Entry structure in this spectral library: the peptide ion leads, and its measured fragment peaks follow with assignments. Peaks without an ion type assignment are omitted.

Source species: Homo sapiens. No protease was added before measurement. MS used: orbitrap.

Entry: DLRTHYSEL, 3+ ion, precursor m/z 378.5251
86.097 999 immonium L/I
88.040 38 a1
102.056 69 immonium E
110.072 116 immonium H
132.102 214 y1
136.076 662 immonium Y
199.072 28 int. SE-18
201.123 55 a2
217.083 22 int. SE
223.107 13 int. YS-28
233.092 13 int. YS-18
251.104 32 int. YS
312.167 50 b5^2
375.182 14 y6^2
393.700 36 b6^2
492.733 27 b8-18^2
501.740 13 b8^2
508.300 49 int. LRTH
595.336 117 a5
623.326 399 b5
758.397 93 a6
786.395 23 b6
855.412 152 b7-18
873.423 142 b7
1133.562 123 prec
How sure: 98%

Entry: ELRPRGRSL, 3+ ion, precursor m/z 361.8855
84.045 156 immonium E-18
102.055 111 a1
112.088 62 immonium R-17
132.102 99 y1
201.124 36 y2-18
215.139 67 a2
225.124 51 b2-18
334.697 41 y6-17^2
355.881 41 prec-18^3
381.226 101 b3-18
432.260 61 y4
468.260 54 b8-17^2
668.386 39 y6-17
685.412 264 y6
824.485 363 y7-17
841.512 156 y7
865.508 35 b7
937.570 138 y8-17
952.550 257 b8
954.610 111 y8
1083.638 999 prec
How sure: 99%